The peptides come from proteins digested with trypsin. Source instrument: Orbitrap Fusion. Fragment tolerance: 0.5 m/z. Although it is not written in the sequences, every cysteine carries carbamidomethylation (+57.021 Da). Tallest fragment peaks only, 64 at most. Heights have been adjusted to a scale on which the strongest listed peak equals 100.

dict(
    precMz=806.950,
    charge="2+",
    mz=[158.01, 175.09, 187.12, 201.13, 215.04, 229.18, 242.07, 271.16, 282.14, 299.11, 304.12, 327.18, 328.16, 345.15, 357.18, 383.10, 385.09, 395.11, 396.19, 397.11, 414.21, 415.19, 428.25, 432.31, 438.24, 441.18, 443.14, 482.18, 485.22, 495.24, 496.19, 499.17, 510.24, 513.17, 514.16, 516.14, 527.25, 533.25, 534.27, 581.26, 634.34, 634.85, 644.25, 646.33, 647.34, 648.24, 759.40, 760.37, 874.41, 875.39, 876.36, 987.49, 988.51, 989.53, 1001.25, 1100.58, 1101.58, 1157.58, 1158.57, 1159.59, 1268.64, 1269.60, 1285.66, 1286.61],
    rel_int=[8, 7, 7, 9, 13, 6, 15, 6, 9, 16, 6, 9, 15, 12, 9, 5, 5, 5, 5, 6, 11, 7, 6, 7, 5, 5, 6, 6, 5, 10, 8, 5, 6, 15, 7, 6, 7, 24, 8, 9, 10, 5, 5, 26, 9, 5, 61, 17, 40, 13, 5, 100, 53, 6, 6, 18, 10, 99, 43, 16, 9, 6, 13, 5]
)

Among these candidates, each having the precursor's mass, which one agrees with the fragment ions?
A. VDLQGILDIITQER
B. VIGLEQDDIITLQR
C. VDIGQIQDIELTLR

A fits best. b and y ions matched: 14 for A, 3 for B and 8 for C.

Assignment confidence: 99%
Ions assigned: 175.09 = y1 +R; 304.12 = y2 +E; 432.31 = y3 +Q; 533.25 = y4 +T; 646.33 = y5 +I; 759.40 = y6 +I; 874.41 = y7 +D; 987.49 = y8 +L; 1100.58 = y9 +I; 1157.58 = y10 +G; 1285.66 = y11 +Q; 215.04 = b2 +VD; 328.16 = b3 +L; 513.17 = b5 +QG; 158.01 = y1-NH3; 414.21 = y3-H2O; 516.14 = y4-NH3; 1268.64 = y11-NH3; 634.34 = y11-H2O++; 438.24 = b4-H2O; 495.24 = b5-H2O; 187.12 = a2; 428.25 = a4; 485.22 = a5; 534.27 = y4 13C; 647.34 = y5 13C; 760.37 = y6 13C; 875.39 = y7 13C; 988.51 = y8 13C; 1101.58 = y9 13C; 1158.57 = y10 13C; 1269.60 = y11-NH3 13C; 1286.61 = y11 13C